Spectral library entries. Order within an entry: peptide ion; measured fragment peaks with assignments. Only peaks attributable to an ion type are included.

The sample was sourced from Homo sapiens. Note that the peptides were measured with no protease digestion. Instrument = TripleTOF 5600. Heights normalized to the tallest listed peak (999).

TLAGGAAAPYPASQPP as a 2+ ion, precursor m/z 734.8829
116.07[114] y1
213.12[999] y2
240.13[68] int. AAP
268.17[61] b3-H2O
323.17[62] y3-H2O
341.17[74] y3
471.25[87] b6
524.28[86] b7-H2O
542.30[61] b7
595.30[182] b8-H2O
613.34[206] b8
692.37[70] b9-H2O
873.45[326] b10
1041.54[105] b12
1238.60[83] b14-H2O
1256.66[278] b14
Confidence: 99%

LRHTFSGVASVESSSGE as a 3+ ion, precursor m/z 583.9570
148.06[999] y1
187.10[219] int. SV
205.08[621] y2
292.11[523] y3
391.21[338] b7-H2O++
407.26[237] b3
449.75[455] b8++
485.27[532] b9++
519.78[587] b10-H2O++
528.79[464] b10++
569.32[450] b11-H2O++
642.83[455] b12++
655.37[296] b5
686.38[254] b13++
720.87[364] b14-H2O++
764.39[230] b15-H2O++
773.38[416] b15++
799.42[659] b7
801.92[239] b16++
898.47[545] b8
969.54[362] b9
1038.56[651] b10-H2O
1056.55[367] b10
1137.64[406] b11-H2O
1284.68[413] b12
1371.70[674] b13
1527.75[253] b15-H2O
1545.74[315] b15
Confidence: 99%

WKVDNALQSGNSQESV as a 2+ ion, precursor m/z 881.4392
259.11[498] int. SGN
298.16[999] b2-NH3
315.18[642] b2
396.23[233] b3-H2O
414.21[237] int. DNAL
414.26[331] b3
444.20[348] y4-H2O
531.24[242] y5-H2O
697.34[391] b6-NH3
714.35[364] b6
807.35[357] y8
810.43[292] b7-NH3
827.44[595] b7
917.44[332] y9-H2O
935.42[386] y9
955.50[391] b8
1042.56[344] b9
1081.56[266] b10-H2O
1213.64[301] b11
1300.67[617] b12
1411.69[311] b13-NH3
1428.72[512] b13
1557.72[322] b14
Confidence: 99%